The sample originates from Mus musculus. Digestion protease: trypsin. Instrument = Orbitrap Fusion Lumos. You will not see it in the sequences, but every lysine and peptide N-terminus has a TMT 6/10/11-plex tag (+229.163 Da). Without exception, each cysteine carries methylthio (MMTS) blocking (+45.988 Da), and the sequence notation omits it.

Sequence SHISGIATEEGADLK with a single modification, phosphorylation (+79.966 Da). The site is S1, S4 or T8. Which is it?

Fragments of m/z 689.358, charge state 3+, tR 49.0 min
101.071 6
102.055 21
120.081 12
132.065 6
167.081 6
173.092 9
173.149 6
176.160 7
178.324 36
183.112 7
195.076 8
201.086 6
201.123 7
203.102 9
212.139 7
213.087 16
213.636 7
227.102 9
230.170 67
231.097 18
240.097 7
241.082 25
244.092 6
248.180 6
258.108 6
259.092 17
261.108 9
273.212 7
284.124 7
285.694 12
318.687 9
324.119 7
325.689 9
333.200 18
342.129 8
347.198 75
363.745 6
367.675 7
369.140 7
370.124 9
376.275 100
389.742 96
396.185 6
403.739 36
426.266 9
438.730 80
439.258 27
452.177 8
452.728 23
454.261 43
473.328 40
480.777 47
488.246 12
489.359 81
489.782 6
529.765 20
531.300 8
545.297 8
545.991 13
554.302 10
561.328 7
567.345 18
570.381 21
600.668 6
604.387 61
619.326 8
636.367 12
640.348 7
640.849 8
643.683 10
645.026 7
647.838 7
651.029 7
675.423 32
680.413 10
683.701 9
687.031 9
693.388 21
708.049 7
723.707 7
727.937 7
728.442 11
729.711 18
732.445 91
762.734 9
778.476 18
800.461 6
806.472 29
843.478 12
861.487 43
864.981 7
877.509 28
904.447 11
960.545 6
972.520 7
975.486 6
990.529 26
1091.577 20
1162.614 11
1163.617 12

Modification site S4, peptide SHIS(+79.97)GIATEEGADLK. Ion(s) b2+ at 454.261 and b3+ at 567.345: match for S4, no match for S1. Judged by b6++ at 452.728, b7++ at 488.246 and y8+ at 1091.577, the fit is to S4 and not to T8.

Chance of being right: 99%
Assigned peaks: imm(E) (102.055), internal AT (173.092), internal TE-CO (203.102), internal TE-H2O (213.087), tag ion (230.170), internal TE (231.097), internal EGA-H2O (240.097), internal EE-H2O (241.082), internal GAD (244.092), internal EGA (258.108), internal EE (259.092), b4-H3PO4++ (318.687), b5-H3PO4++ (347.198), b4++ (367.675), y1+ (376.275), b5++ (396.185), b6-H3PO4++ (403.739), a2+ (426.266), b7-H3PO4++ (439.258), b6++ (452.728), b2+ (454.261), b7++ (488.246), y2+ (489.359), b8-H3PO4++ (489.782), b8-H2O++ (529.765), b9-H3PO4++ (554.302), b3+ (567.345), y3+ (604.387), b4-H3PO4+ (636.367), y4+ (675.423), b5-H3PO4+ (693.388), y5+ (732.445), b6-H3PO4+ (806.472), y6-H2O+ (843.478), y6+ (861.487), b7-H3PO4+ (877.509), b6+ (904.447), y7-H2O+ (972.520), b7+ (975.486), y7+ (990.529), y8+ (1091.577), y9+ (1162.614), y9+ 13C (1163.617)